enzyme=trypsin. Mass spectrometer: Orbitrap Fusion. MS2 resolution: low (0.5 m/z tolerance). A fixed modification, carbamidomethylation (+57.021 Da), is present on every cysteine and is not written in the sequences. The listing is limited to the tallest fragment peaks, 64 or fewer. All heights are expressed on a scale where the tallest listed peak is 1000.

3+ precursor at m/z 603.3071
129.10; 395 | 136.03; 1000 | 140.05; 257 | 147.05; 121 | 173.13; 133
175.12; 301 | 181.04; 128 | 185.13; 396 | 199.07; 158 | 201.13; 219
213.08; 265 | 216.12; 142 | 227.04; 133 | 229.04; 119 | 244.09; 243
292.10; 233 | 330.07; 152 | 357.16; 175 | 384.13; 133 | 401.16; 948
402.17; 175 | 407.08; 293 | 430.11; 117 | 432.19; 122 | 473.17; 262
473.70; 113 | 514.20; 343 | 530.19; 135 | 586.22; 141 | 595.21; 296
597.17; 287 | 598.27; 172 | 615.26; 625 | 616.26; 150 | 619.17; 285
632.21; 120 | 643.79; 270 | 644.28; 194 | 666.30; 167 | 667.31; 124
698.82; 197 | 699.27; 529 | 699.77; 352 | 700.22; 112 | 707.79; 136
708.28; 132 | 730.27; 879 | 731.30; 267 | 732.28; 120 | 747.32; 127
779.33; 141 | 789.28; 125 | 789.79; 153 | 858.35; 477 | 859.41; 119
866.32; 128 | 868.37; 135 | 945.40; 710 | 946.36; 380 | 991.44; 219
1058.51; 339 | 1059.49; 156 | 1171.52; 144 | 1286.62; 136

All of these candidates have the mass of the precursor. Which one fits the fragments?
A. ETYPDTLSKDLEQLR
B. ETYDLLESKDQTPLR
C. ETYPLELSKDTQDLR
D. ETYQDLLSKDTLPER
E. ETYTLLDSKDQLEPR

Selected: D, ETYQDLLSKDTLPER.

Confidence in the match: very high, 99%
What each peak is: immonium Y at 136.03; y3 at 401.16; y6 at 730.27; y8 at 945.40; y5 at 615.26; y7 at 858.35; y8 iso1 at 946.36; y4 at 514.20; y9 at 1058.51; y1 at 175.12; b5-H2O at 619.17; y11++ at 643.79; y6 iso1 at 731.30; b2-H2O at 213.08; y8++ at 473.17; y3++ at 201.13; y12-H2O++ at 698.82; y3 iso1 at 402.17; y9 iso1 at 1059.49; y13++ at 789.79; y5 iso1 at 616.26; y10 at 1171.52; y10++ at 586.22; y12++ at 707.79; y11 at 1286.62; y9++ at 530.19; y3-NH3 at 384.13; b7++ at 432.19; y7 iso1 at 859.41